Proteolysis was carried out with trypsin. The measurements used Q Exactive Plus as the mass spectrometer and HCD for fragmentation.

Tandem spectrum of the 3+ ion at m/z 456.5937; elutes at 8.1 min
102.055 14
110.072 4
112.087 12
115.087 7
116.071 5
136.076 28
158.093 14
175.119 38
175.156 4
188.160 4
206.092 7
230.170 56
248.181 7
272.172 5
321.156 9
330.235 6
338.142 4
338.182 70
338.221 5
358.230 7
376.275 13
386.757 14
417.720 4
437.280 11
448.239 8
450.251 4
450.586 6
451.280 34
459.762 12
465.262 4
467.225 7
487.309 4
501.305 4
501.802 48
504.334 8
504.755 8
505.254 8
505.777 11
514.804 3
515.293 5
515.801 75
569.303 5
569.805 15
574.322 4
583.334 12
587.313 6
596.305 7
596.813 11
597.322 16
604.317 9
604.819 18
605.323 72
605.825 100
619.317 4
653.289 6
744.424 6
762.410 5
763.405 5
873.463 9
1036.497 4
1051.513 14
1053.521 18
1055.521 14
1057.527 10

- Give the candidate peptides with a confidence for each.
  (+229.16)-QK(+229.16)GEEYR
Confidence: secure, 99%
Also possible: none found

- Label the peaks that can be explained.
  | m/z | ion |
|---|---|
| 102.055 | imm E |
| 112.087 | imm R-NH3 |
| 136.076 | imm Y |
| 158.093 | y1-NH3+ |
| 175.119 | y1+ |
| 230.170 | whole tag |
| 321.156 | y2-NH3+ |
| 330.235 | a1+ |
| 338.182 | y2+ |
| 358.230 | b1+ |
| 386.757 | b3++ |
| 450.586 | precursor-H2O+++ |
| 451.280 | b4++ |
| 467.225 | y3+ |
| 505.777 | y6++ |
| 515.801 | b5++ |
| 653.289 | y5+ |

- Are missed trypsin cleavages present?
  Yes, 1; the enzyme did not cut after K2.

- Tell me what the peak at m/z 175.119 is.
  For m/z 175.119, the assignment is y1+: the last residue (R), charge 1+.

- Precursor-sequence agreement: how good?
  The theoretical m/z is 456.5943, which gives an error of -1.3 ppm.